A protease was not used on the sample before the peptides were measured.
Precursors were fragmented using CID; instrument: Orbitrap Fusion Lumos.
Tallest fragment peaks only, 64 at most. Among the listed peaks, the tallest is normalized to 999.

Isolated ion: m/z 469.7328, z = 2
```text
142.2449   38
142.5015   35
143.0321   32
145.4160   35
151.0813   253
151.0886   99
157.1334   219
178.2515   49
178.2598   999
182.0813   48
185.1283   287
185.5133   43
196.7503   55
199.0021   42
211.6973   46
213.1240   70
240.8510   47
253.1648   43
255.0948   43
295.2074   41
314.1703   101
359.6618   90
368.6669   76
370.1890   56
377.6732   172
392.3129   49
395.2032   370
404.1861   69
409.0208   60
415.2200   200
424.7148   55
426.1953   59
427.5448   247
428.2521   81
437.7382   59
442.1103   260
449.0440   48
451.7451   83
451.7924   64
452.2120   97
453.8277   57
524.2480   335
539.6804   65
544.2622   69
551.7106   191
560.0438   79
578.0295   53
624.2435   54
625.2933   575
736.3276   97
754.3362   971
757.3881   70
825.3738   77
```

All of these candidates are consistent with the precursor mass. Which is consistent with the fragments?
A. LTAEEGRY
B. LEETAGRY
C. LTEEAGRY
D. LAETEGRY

Best fit: D
Series b and y, matched ions: 7 for A, 5 for B, 5 for C and 12 for D.

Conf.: confident
Matched peaks:
182.0813 y1
395.2032 y3
524.2480 y4
625.2933 y5
754.3362 y6
377.6732 y6++
825.3738 y7
185.1283 b2
314.1703 b3
415.2200 b4
544.2622 b5
757.3881 b7
736.3276 y6-H2O
368.6669 y6-H2O++
404.1861 y7-H2O++
370.1890 b7-H2O++
157.1334 a2